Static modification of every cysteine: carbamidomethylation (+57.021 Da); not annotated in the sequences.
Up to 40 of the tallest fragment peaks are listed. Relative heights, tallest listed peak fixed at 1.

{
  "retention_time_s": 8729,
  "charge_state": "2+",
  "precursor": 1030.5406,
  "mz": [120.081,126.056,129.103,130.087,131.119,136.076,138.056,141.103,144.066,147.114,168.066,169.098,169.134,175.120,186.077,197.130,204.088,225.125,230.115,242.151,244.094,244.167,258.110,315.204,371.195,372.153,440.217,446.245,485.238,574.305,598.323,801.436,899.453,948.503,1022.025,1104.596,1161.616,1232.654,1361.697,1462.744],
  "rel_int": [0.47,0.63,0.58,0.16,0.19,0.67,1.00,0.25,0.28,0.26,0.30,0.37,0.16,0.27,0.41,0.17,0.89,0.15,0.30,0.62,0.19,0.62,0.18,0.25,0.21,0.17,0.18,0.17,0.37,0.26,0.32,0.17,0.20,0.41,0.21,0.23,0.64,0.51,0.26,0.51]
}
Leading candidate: IQENITEAGGVFNIQMAPK
Certainty: very strong, 99%
Runners-up: none in contention
Theoretical neutral mass: 2059.0408 Da
Precursor mass error: +12.5 ppm
Bond coverage: 15 of 18
Source protein: Eukaryotic translation initiation factor 2 subunit 1 (693063, Q4TTE0)
Location: 256-274
Order not shown by the fragments: I1-Q2, G10-V11, N13-I14
Peak assignments:
y1 147.114
y2 244.167
y3 315.204
y4 446.245
y5 574.305
y7 801.436
y8 948.503
y10 1104.596
y11 1161.616
y12 1232.654
y13 1361.697
y14 1462.744
b2 242.151
b3 371.195
b4 485.238
b5 598.323
b8 899.453
y1-H2O 129.103
y1-NH3 130.087
b2-NH3 225.125
prec-NH3(2+) 1022.025
internal AP-CO 141.103
internal AP 169.098
internal QE-CO 230.115
internal EN 244.094
internal QE 258.110
internal QEN 372.153
imm. F 120.081

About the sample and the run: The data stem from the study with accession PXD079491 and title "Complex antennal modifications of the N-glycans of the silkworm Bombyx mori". Sampled organism(s): Bombyx mori. Protease for the digest: trypsin. For these measurements the instrument was Q Exactive HF and fragmentation was done by HCD.